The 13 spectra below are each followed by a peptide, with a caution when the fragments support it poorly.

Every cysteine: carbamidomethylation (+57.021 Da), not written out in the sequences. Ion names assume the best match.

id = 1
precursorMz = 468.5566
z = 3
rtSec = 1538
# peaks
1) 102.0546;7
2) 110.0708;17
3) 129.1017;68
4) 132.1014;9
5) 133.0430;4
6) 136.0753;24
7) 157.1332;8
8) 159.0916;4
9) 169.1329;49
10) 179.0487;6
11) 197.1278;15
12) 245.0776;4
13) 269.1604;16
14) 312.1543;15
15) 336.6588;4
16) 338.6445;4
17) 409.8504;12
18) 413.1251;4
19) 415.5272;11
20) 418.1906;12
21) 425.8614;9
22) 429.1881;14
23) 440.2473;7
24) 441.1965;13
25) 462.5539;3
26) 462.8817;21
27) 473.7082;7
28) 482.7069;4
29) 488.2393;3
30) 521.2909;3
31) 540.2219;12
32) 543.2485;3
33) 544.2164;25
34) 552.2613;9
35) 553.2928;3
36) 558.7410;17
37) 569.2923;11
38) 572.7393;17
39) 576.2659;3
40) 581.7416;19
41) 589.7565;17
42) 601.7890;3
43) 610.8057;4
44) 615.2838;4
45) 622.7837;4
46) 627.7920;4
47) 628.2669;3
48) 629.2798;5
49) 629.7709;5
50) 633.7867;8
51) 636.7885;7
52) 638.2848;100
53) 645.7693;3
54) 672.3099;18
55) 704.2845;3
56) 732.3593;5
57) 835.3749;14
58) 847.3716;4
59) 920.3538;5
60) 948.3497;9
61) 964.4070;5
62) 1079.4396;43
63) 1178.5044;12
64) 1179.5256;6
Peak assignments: {"132.10": "y1 +L", "269.16": "y2 +H", "429.19": "y3 +C", "544.22": "y4 +D", "672.31": "y5 +K", "336.66": "y5++", "835.37": "y6 +Y", "418.19": "y6++", "964.41": "y7 +E", "482.71": "y7++", "1079.44": "y8 +D", "540.22": "y8++", "1178.50": "y9 +V", "589.76": "y9++", "638.28": "y10++ +P", "425.86": "y10+++", "440.25": "b4", "569.29": "b5 +E", "732.36": "b6 +Y", "488.24": "b8++ +KD", "636.79": "b10++ +CH", "473.71": "y7-H2O++", "629.28": "y10-H2O++", "629.77": "y10-NH3++", "552.26": "b5-NH3", "628.27": "b10-NH3++", "462.55": "p-H2O+++", "462.88": "p-NH3+++", "169.13": "internal-PV-CO", "197.13": "internal-PV", "245.08": "internal-DE", "312.15": "internal-PVD", "413.13": "internal-DCH", "441.20": "internal-PVDE", "102.05": "Imm-E", "110.07": "Imm-H", "133.04": "Imm-C(cam)", "136.08": "Imm-Y"}
First choice: KPVDEYKDCHL (secure)
Bond coverage: 10 of 10
Taxon: Homo sapiens
Measured neutral mass: 1402.648 Da

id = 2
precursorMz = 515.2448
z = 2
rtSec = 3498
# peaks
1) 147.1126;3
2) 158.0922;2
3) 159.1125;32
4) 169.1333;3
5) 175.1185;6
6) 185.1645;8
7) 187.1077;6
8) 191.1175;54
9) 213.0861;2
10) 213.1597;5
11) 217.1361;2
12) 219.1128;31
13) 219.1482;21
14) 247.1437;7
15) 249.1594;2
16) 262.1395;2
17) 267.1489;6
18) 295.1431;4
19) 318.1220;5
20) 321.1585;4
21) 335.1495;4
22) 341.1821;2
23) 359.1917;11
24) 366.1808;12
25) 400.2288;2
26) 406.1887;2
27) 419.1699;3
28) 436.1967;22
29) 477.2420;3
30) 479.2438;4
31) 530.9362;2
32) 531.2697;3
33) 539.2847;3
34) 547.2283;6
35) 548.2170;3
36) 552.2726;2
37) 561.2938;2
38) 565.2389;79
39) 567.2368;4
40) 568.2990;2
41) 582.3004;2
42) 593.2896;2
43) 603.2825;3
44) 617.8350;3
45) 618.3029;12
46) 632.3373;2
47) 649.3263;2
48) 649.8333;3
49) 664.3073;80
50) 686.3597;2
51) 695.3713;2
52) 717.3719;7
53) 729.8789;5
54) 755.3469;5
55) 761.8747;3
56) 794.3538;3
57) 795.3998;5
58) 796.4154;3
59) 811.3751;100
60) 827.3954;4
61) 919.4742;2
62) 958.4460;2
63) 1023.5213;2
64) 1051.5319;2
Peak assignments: {"175.12": "y1 +R", "335.15": "y2 +C", "436.20": "y3 +T", "565.24": "y4 +Q(deam)", "664.31": "y5 +V", "811.38": "y6 +F", "406.19": "y6++", "958.45": "y7 +F", "219.11": "b2 +AF", "366.18": "b3 +F", "158.09": "y1-NH3", "318.12": "y2-NH3", "419.17": "y3-NH3", "547.23": "y4-H2O", "548.22": "y4-NH3", "794.35": "y6-NH3", "191.12": "a2", "219.15": "internal-FV-CO", "247.14": "internal-FV", "267.15": "internal-FF-CO", "295.14": "internal-FF"}
First choice: AFFVQ(deam)TCR (secure)
Bond coverage: 7 of 7
Measured neutral mass: 1028.475 Da

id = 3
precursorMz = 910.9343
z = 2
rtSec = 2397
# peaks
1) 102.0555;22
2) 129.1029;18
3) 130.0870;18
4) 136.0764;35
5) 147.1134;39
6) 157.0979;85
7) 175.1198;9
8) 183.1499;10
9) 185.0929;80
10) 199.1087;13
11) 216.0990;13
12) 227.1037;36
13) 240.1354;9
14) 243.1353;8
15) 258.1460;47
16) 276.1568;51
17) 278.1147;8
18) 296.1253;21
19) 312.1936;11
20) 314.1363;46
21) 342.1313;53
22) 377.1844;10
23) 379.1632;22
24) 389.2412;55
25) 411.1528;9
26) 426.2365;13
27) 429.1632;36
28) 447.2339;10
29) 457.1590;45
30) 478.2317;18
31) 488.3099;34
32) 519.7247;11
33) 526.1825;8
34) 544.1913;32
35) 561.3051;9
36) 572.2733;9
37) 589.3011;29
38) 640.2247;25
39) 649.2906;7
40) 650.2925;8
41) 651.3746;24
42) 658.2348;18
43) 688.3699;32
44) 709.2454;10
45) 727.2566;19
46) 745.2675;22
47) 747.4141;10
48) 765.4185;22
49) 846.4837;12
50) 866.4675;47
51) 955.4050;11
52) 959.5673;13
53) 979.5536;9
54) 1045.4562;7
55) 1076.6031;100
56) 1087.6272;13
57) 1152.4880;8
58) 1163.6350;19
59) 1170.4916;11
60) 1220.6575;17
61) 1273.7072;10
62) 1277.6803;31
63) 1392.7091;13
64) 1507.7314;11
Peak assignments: {"147.11": "y1 +K", "276.16": "y2 +E", "389.24": "y3 +I", "488.31": "y4 +V", "651.37": "y5 +Y", "765.42": "y6 +N", "866.47": "y7 +T", "979.55": "y8 +I", "1076.60": "y9 +P", "1163.64": "y10 +S", "1220.66": "y11 +G", "1277.68": "y12 +G", "1392.71": "y13 +D", "1507.73": "y14 +D", "185.09": "b2 +SP", "314.14": "b3 +E", "429.16": "b4 +D", "544.19": "b5 +D", "658.23": "b7 +GG", "745.27": "b8 +S", "955.41": "b10 +PI", "1170.49": "b12 +TN", "129.10": "y1-H2O", "130.09": "y1-NH3", "258.15": "y2-H2O", "747.41": "y6-H2O", "296.13": "b3-H2O", "411.15": "b4-H2O", "526.18": "b5-H2O", "640.22": "b7-H2O", "727.26": "b8-H2O", "1152.49": "b12-H2O", "157.10": "a2", "199.11": "internal-PE-CO", "216.10": "internal-TN", "227.10": "internal-PE", "243.14": "internal-IE", "278.11": "internal-NY", "312.19": "internal-PIT", "342.13": "internal-PED", "377.18": "internal-NYV", "379.16": "internal-TNY", "426.24": "internal-PITN", "457.16": "internal-PEDD", "478.23": "internal-TNYV", "589.30": "internal-PITNY", "688.37": "internal-PITNYV", "102.06": "Imm-E", "136.08": "Imm-Y"}
First choice: SPEDDGGSPITNYVIEK (secure)
Bond coverage: 15 of 16
Taxon: Homo sapiens
Measured neutral mass: 1819.854 Da

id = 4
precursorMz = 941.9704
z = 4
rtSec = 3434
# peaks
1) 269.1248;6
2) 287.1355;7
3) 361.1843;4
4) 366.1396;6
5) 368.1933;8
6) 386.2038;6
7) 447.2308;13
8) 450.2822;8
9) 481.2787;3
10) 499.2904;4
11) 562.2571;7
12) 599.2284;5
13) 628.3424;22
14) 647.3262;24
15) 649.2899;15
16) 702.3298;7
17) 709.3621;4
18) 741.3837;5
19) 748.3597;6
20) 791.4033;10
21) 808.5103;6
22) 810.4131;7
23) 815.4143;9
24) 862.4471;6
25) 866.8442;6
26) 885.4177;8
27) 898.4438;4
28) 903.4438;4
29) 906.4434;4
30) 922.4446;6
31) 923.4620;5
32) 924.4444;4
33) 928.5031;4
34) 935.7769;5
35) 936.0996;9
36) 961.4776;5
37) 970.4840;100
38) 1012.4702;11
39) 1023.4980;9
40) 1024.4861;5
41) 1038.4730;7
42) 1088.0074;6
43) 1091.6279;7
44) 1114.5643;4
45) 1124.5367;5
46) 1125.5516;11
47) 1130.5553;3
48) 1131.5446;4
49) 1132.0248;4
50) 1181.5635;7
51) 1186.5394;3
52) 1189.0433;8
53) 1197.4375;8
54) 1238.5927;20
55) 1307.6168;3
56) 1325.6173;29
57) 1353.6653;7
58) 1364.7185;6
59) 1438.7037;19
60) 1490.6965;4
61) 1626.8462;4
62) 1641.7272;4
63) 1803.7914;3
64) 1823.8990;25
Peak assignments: {"450.28": "y3 +FRK", "709.36": "y6 +SGD", "810.41": "y7 +T", "1012.47": "y9 +SD", "1125.55": "y10 +I", "1353.67": "y12 +DI", "741.38": "y13++ +K", "862.45": "y15++ +LE", "970.48": "y17++ +TD", "647.33": "y17+++", "961.48": "y17-H2O++"}
First choice: ELQEIN(deam)RVYKEMYKTDLEKDIISDTSGDFRK (outside chance); else ELQ(deam)EINRVYKEMYKTDLEKDIISDTSGDFRK (outside chance); else ELQEINRVYKEMYKTDLEKDIISDTSGDFRK picked at isotope +1 (outside chance)
Measured neutral mass: 3763.852 Da

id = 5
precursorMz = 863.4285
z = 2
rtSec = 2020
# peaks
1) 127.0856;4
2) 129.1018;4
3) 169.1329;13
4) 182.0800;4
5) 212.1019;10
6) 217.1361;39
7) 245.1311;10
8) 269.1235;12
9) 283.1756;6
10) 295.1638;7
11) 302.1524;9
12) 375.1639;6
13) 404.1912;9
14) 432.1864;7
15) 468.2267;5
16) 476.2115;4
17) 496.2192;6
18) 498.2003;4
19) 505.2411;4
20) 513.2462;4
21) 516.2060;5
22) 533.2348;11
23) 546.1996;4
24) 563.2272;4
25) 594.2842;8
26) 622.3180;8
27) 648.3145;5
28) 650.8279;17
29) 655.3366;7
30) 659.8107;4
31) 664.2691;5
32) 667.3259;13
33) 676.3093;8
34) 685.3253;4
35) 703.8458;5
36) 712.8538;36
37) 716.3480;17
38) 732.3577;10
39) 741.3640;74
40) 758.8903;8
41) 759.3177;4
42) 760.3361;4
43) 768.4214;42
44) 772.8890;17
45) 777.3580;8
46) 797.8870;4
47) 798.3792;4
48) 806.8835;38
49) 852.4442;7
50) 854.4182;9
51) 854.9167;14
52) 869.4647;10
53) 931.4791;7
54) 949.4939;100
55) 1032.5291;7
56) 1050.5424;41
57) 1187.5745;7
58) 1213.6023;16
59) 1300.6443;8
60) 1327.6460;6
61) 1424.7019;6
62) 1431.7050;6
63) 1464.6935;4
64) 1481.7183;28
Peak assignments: {"182.08": "y1 +Y", "295.16": "y2 +L", "667.33": "y5 +KED", "852.44": "y7 +GK", "949.49": "y8 +P", "1050.54": "y9 +T", "1213.60": "y10 +Y", "1327.65": "y11 +N", "1424.70": "y12 +P", "712.85": "y12++", "1481.72": "y13 +G", "741.36": "y13++", "806.88": "y14++ +M", "245.13": "b2 +IM", "302.15": "b3 +G", "513.25": "b5 +PN", "676.31": "b6 +Y", "777.36": "b7 +T", "716.35": "b13++", "772.89": "b14++ +L", "931.48": "y8-H2O", "1032.53": "y9-H2O", "703.85": "y12-H2O++", "1464.69": "y13-NH3", "732.36": "y13-H2O++", "496.22": "b5-NH3", "760.34": "b7-NH3", "217.14": "a2", "648.31": "a6", "854.42": "p-H2O++", "854.92": "p-NH3++", "212.10": "internal-PN", "269.12": "internal-GPN", "283.18": "internal-PGK", "375.16": "internal-PNY", "432.19": "internal-GPNY", "476.21": "internal-PNYT", "655.34": "internal-PGKKED"}
First choice: IMGPNYTPGKKEDLY (secure)
Bond coverage: 11 of 14
Taxon: Homo sapiens
Measured neutral mass: 1724.842 Da

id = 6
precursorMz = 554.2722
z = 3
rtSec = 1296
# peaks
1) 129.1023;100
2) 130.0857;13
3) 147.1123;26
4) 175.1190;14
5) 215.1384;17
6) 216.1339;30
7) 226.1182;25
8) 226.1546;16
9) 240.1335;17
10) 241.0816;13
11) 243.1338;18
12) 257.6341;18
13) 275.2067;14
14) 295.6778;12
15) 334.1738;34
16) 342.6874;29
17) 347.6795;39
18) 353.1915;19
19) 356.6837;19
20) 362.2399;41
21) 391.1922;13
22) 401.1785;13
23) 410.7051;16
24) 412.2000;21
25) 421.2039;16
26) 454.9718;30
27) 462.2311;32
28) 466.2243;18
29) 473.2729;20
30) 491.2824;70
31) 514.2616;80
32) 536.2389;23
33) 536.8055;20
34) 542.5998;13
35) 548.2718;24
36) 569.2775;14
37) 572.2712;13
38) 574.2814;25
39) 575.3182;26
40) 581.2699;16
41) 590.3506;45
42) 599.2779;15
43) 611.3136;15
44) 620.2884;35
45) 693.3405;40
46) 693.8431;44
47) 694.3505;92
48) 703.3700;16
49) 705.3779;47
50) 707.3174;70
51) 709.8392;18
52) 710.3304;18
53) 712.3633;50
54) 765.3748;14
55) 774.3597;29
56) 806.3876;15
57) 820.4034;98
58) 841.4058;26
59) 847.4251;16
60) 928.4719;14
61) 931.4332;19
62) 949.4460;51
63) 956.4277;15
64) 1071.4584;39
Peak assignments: {"147.11": "y1 +K", "275.21": "y2 +K", "362.24": "y3 +S", "491.28": "y4 +E", "590.35": "y5 +V", "295.68": "y5++", "705.38": "y6 +D", "353.19": "y6++", "820.40": "y7 +D", "410.71": "y7++", "949.45": "y8 +E", "574.28": "y10++ +PT", "709.84": "y12++ +RD", "774.36": "y13++ +E", "243.13": "b2 +LE", "514.26": "b4 +RD", "257.63": "b4++", "611.31": "b5 +P", "712.36": "b6 +T", "356.68": "b6++", "841.41": "b7 +E", "421.20": "b7++", "956.43": "b8 +D", "1071.46": "b9 +D", "536.24": "b9++", "129.10": "y1-H2O", "130.09": "y1-NH3", "473.27": "y4-H2O", "931.43": "y8-H2O", "466.22": "y8-H2O++", "694.35": "b6-H2O", "347.68": "b6-H2O++", "412.20": "b7-H2O++", "215.14": "a2", "548.27": "p-H2O+++", "216.13": "internal-SK", "401.18": "internal-ERD"}
First choice: LERDPTEDDVESKK (secure)
Bond coverage: 12 of 13
Taxon: Homo sapiens
Measured neutral mass: 1659.795 Da

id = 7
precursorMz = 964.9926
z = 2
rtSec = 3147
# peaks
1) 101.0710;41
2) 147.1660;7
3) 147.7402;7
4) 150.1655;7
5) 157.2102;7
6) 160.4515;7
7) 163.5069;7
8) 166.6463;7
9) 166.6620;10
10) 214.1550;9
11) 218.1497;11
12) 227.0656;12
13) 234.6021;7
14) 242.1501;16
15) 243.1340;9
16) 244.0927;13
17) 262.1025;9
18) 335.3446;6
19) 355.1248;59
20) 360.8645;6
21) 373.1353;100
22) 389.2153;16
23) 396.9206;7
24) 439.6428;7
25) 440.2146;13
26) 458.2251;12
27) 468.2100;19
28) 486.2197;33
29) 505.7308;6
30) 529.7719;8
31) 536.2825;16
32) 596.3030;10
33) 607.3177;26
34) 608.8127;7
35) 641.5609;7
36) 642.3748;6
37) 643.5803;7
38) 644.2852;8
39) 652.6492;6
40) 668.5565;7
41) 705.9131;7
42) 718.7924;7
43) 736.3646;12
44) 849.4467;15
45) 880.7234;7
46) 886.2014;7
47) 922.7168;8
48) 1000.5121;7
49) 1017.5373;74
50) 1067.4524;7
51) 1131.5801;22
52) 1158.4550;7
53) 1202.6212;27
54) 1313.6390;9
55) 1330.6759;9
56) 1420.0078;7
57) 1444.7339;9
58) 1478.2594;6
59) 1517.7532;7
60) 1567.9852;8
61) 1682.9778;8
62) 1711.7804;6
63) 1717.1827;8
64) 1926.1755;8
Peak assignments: {"218.15": "y2 +AK", "389.22": "y4 +GN", "536.28": "y5 +F", "607.32": "y6 +A", "736.36": "y7 +E", "849.45": "y8 +L", "1017.54": "y10 +PA", "1131.58": "y11 +N", "1202.62": "y12 +A", "1330.68": "y13 +Q", "373.14": "b3 +EDQ", "486.22": "b4 +I", "1000.51": "y10-NH3", "1313.64": "y13-NH3", "227.07": "b2-H2O", "355.12": "b3-H2O", "468.21": "b4-H2O", "458.23": "a4", "214.16": "internal-QI-CO", "242.15": "internal-QI", "243.13": "internal-LE", "244.09": "internal-DQ", "101.07": "Imm-Q"}
First choice: EDQIIQANPALEAFGNAK (secure)
Bond coverage: 12 of 17
Measured neutral mass: 1927.971 Da

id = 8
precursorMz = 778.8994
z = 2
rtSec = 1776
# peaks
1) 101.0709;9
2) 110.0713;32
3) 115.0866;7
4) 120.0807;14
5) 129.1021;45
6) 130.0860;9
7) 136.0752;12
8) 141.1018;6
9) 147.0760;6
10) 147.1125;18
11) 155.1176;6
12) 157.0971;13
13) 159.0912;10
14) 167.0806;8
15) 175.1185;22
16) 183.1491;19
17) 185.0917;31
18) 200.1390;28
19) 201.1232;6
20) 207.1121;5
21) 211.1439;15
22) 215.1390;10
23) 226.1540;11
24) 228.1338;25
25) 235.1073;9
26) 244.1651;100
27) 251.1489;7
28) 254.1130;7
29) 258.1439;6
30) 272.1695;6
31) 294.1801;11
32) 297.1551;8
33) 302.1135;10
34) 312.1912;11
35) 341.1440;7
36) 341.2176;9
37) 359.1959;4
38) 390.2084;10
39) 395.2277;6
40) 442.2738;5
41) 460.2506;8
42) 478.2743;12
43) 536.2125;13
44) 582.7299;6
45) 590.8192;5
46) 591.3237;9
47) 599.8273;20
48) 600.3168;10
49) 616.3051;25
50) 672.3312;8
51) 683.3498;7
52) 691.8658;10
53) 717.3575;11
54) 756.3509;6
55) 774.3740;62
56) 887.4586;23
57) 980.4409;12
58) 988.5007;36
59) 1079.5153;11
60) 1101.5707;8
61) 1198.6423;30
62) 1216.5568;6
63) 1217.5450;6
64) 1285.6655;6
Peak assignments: {"175.12": "y1 +R", "390.21": "y3 +SQ", "616.31": "y5 +PE", "717.36": "y6 +T", "774.37": "y7 +G", "887.46": "y8 +I", "988.50": "y9 +T", "1198.64": "y11 +PL", "599.83": "y11++", "1285.67": "y12 +S", "691.87": "y13++ +P", "590.82": "y11-H2O++", "683.35": "y13-NH3++", "254.11": "b3-H2O", "341.14": "b4-H2O", "147.08": "a2", "294.18": "internal-PLT-H2O", "312.19": "internal-PLT", "395.23": "internal-PSPL", "101.07": "Imm-Q"}
First choice: SSPSPLTIGTPESQR (secure)
Bond coverage: 10 of 14
Taxon: Homo sapiens
Measured neutral mass: 1555.784 Da

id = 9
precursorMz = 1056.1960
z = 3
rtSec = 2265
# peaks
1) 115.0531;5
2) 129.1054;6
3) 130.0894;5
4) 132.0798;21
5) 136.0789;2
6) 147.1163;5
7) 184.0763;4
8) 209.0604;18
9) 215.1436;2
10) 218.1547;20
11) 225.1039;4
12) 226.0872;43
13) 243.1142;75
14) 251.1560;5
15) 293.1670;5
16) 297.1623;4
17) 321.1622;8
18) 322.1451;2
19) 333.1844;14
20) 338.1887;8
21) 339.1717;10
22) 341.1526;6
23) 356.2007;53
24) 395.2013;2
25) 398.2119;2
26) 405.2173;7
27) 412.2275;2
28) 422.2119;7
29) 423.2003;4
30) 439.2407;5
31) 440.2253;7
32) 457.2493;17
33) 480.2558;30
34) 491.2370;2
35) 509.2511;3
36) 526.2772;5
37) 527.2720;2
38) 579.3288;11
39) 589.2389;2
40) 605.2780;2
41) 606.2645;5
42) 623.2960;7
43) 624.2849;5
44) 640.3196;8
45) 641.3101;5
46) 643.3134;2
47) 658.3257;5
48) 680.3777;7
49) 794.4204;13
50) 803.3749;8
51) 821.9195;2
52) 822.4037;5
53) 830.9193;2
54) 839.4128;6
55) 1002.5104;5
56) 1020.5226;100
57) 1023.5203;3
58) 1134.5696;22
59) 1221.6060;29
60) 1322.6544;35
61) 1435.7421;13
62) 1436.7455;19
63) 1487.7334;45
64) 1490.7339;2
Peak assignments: {"624.28": "y11-NH3++", "803.37": "b7-H2O"}
First choice: AFTDTERLIGDAAKNQVAMNPQNTVFDAK picked at isotope +1 (uncertain)
Measured neutral mass: 3165.566 Da (M+1 peak)

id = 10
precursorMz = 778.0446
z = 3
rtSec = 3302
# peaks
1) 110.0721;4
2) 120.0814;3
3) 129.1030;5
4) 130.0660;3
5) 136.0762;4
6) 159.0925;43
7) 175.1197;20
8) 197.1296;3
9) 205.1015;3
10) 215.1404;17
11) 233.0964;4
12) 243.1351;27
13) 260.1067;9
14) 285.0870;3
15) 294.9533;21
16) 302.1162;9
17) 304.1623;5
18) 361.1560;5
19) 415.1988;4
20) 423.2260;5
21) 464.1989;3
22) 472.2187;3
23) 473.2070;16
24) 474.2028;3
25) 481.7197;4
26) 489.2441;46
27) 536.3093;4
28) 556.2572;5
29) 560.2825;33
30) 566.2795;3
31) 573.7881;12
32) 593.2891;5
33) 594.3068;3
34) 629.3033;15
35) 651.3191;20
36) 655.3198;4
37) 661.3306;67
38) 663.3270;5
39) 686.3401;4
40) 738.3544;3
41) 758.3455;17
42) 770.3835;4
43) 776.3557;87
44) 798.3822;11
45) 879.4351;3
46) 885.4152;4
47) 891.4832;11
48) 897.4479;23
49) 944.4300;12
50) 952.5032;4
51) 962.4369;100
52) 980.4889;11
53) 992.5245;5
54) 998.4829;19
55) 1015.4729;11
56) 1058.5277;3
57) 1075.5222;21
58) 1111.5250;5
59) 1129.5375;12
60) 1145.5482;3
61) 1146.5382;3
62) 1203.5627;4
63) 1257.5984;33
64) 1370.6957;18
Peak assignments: {"175.12": "y1 +R", "304.16": "y2 +E", "489.24": "y4 +GQ", "560.28": "y5 +A", "661.33": "y6 +T", "776.36": "y7 +D", "962.44": "y8 +W", "481.72": "y8++", "1075.52": "y9 +I", "243.14": "b2 +LE", "651.32": "b6", "798.38": "b7 +F", "897.45": "b8 +V", "1129.54": "b10 +TM", "1257.60": "b11 +Q", "629.30": "b11++", "1370.70": "b12 +I", "415.20": "y3-NH3", "472.22": "y4-NH3", "758.35": "y7-H2O", "944.43": "y8-H2O", "473.21": "y8-NH3++", "593.29": "y10-H2O++", "879.44": "b8-H2O", "980.49": "b9-H2O", "1111.53": "b10-H2O", "215.14": "a2", "770.38": "a7", "205.10": "internal-TM-CO", "233.10": "internal-TM", "260.11": "internal-MQ", "302.12": "internal-WD", "361.16": "internal-TMQ", "474.20": "internal-WDTA", "110.07": "Imm-H", "120.08": "Imm-F", "159.09": "Imm-W"}
First choice: LEVDGHFVTMQIWDTAGQER (secure)
Bond coverage: 13 of 19
Taxon: Homo sapiens
Measured neutral mass: 2331.112 Da

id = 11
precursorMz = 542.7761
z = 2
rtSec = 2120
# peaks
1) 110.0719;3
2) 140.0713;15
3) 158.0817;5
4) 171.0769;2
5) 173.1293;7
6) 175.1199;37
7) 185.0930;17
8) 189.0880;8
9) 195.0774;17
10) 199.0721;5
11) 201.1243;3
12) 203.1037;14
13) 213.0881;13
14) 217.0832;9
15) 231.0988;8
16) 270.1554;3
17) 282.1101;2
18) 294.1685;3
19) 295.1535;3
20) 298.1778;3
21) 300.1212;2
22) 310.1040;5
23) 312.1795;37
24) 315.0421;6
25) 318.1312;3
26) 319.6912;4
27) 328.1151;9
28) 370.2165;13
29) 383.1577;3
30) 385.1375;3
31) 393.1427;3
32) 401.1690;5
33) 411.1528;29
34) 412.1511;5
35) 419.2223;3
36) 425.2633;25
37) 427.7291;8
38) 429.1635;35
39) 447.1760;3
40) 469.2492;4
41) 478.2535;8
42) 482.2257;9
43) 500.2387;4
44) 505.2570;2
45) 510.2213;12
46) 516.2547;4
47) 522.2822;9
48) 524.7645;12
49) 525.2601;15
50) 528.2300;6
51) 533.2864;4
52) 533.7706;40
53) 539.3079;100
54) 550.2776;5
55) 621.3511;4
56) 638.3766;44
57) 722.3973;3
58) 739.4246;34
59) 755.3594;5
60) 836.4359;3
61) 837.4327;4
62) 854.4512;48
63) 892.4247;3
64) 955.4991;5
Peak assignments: {"175.12": "y1 +R", "312.18": "y2 +H", "425.26": "y3 +L", "539.31": "y4 +N", "270.16": "y4++", "638.38": "y5 +V", "319.69": "y5++", "739.42": "y6 +T", "370.22": "y6++", "854.45": "y7 +D", "427.73": "y7++", "955.50": "y8 +T", "478.25": "y8++", "231.10": "b2 +Q(deam)T", "447.18": "b4 +DT", "294.17": "y2-H2O", "295.15": "y2-NH3", "522.28": "y4-NH3", "621.35": "y5-NH3", "722.40": "y6-NH3", "836.44": "y7-H2O", "837.43": "y7-NH3", "469.25": "y8-H2O++", "213.09": "b2-H2O", "328.12": "b3-H2O", "429.16": "b4-H2O", "528.23": "b5-H2O", "755.36": "b7-H2O", "892.42": "b8-H2O", "203.10": "a2", "318.13": "a3", "533.77": "p-H2O++", "173.13": "internal-TV-CO", "189.09": "internal-TD-CO", "199.07": "internal-TD-H2O", "201.12": "internal-TV", "217.08": "internal-TD", "110.07": "Imm-H"}
First choice: Q(deam)TDTVNLHR (secure)
Bond coverage: 8 of 8
Taxon: Homo sapiens
Measured neutral mass: 1083.538 Da

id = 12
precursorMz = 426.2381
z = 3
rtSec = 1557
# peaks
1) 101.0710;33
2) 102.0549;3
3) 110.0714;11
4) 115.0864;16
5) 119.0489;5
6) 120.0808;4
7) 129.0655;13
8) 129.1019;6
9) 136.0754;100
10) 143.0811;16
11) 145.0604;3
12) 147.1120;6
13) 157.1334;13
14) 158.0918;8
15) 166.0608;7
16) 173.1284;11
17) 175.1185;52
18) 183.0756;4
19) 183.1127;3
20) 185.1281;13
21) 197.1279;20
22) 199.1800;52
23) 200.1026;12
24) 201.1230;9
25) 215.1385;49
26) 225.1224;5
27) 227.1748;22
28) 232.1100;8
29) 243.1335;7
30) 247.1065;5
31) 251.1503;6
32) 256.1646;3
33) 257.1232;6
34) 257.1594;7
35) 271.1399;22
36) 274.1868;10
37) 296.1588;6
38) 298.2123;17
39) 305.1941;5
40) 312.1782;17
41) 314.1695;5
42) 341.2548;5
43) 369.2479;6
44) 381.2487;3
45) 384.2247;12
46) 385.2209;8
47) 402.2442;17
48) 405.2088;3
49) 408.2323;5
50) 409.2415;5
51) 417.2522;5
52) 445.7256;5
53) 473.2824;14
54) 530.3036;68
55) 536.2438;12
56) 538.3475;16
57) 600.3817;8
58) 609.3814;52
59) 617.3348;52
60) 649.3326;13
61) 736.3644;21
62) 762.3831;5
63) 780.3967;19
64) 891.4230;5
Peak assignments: {"175.12": "y1 +R", "274.19": "y2 +V", "402.24": "y3 +Q", "473.28": "y4 +A", "530.30": "y5 +G", "617.33": "y6 +S", "780.40": "y7 +Y", "227.17": "b2 +LI", "298.21": "b3 +A", "369.25": "b4 +A", "158.09": "y1-NH3", "257.16": "y2-NH3", "385.22": "y3-NH3", "762.38": "y7-H2O", "891.42": "y8-NH3", "445.73": "y8-H2O++", "199.18": "a2", "341.25": "a4", "115.09": "internal-AA-CO", "129.07": "internal-GA", "143.08": "internal-AA", "145.06": "internal-SG", "157.13": "internal-IA-CO", "185.13": "internal-IA", "200.10": "internal-AQ", "256.16": "internal-IAA", "257.12": "internal-GAQ", "271.14": "internal-AAQ", "384.22": "internal-IAAQ", "101.07": "Imm-Q", "136.08": "Imm-Y"}
First choice: LIAAQYSGAQVR (secure)
Bond coverage: 10 of 11
Taxon: Homo sapiens
Measured neutral mass: 1275.692 Da

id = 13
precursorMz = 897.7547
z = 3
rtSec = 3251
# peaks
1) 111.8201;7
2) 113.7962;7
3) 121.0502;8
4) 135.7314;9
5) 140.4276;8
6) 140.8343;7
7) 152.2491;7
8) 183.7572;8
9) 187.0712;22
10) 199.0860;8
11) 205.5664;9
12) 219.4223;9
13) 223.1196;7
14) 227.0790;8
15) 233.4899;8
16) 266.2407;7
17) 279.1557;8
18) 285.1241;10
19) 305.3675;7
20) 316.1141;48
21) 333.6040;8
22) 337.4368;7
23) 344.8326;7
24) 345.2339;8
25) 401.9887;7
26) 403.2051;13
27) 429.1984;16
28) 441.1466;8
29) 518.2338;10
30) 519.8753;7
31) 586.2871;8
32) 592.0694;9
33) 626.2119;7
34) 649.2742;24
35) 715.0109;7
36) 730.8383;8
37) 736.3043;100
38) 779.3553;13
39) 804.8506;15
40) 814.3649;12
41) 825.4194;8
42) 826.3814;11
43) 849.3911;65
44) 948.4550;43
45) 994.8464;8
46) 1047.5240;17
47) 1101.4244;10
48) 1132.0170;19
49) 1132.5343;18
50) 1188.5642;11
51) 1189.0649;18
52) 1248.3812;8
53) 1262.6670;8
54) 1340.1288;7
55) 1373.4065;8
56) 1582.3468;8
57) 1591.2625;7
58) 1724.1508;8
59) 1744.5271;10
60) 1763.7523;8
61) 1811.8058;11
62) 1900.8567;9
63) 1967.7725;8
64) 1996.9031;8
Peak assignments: {"403.21": "y3 +NNR", "518.23": "y4 +D", "649.27": "y5 +M", "736.30": "y6 +S", "849.39": "y7 +L", "948.46": "y8 +V", "1047.52": "y9 +V", "1132.02": "y20++", "1188.56": "y21++ +L", "187.07": "b2 +DA", "316.11": "b3 +E", "429.20": "b4 +L", "779.36": "b14++", "1189.06": "y21++ isotope"}
First choice: DAELSQMQTHISDTSVVLSMDNNR (probable)
Bond coverage: 11 of 23
Measured neutral mass: 2690.242 Da

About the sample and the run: The sample was sourced from Homo sapiens. Fragmentation was done with HCD.